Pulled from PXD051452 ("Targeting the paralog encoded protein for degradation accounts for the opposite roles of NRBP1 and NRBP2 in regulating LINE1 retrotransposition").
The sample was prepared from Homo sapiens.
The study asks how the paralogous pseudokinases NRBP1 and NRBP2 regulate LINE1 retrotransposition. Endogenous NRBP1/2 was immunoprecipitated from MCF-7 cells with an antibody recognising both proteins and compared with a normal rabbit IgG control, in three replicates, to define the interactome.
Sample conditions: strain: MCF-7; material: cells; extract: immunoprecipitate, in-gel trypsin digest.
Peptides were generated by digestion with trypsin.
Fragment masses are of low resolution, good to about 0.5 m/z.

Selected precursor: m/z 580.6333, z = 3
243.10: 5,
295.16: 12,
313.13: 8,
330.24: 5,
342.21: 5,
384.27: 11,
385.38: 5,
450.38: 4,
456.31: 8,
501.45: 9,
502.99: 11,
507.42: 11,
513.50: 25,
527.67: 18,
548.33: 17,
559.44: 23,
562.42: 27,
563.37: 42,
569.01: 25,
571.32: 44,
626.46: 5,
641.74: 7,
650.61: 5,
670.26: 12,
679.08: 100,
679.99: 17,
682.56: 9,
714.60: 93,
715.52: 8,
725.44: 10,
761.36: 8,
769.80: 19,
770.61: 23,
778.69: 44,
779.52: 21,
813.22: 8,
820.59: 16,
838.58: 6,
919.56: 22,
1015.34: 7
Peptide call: [Delta:H(2)C(2)]-ASQAGQTALM[Oxidation]LAVSHGR
P(correct): 0.85
Other contenders: something else (prob. 0.15)
Modified residues: an acetaldehyde adduct on the N-terminus and oxidation on M10; Explained intensity: 46%; Cleavages seen: 10 of 16; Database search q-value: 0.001; Neutral mass: 1738.878 Da; Stretches of unproven order: A8-M10, A12-V13, S14-R17
Ion assignments: 456.31 [y4]; 626.46 [y6]; 650.61 [y12(2+)]; 679.08 [y13(2+)]; 714.60 [y14(2+)]; 778.69 [y15(2+)]; 548.33 [y16(3+)]; 313.13 [b3]; 384.27 [b4]; 569.01 [b6]; 670.26 [b7]; 501.45 [b10(2+)]; 295.16 [b3-H2O]